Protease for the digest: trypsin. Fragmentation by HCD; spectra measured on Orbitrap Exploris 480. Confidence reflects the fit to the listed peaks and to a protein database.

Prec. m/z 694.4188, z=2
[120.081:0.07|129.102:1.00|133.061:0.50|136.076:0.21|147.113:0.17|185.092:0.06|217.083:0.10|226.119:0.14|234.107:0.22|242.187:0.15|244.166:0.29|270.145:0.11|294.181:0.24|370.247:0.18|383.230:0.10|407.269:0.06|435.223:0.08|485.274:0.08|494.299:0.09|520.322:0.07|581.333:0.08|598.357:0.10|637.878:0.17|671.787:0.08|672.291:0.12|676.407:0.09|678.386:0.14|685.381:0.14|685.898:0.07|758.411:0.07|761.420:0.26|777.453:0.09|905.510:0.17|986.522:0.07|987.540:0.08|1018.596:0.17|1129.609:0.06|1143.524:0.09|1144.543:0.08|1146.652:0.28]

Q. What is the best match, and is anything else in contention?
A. IKQIQVGYTLPK
Chance of being right: 0.99

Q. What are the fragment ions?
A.
129.102 y1-H2O
136.076 immonium Y
147.113 y1
242.187 b2
244.166 y2
370.247 b3
435.223 int GYTL
637.878 y11^2
678.386 y6
777.453 y7
905.510 y8
1018.596 y9
1146.652 y10